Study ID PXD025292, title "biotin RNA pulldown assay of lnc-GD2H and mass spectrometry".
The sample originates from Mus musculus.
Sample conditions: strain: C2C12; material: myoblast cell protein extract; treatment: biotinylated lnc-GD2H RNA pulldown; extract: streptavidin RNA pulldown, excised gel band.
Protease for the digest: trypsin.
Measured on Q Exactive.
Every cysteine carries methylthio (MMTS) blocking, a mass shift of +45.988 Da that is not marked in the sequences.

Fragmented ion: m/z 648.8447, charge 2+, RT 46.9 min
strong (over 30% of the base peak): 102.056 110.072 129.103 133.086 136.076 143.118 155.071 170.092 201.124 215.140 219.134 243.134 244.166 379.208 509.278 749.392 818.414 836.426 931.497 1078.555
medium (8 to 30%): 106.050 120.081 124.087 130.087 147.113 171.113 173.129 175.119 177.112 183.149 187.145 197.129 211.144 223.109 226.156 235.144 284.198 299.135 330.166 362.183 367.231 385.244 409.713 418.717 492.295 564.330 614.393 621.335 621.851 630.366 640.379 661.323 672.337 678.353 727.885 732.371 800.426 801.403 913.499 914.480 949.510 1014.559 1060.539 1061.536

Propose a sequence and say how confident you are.
* QLHIEGASLELS (99%)

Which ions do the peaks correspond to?
ion	m/z
E immonium	102.056
b10	1078.555
y2	219.134
b8-18	818.414
b8	836.426
b7	749.392
y2-18	201.124
H immonium	110.072
b9-18	931.497
b3	379.208
y1	106.050
b10-17	1061.536
b8-18^2	409.713
b9	949.510
b10-18	1060.539
b7-17	732.371
b4	492.295
y3-18	330.166
b6-17	661.323
b5	621.335
b3-17	362.183
b8^2	418.717
b6	678.353

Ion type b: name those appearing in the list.
b3, b4, b5, b6, b7, b8, b9 and b10.

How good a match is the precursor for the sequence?
Calculated m/z 648.8433 implies an error of +2.1 ppm.

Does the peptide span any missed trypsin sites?
None.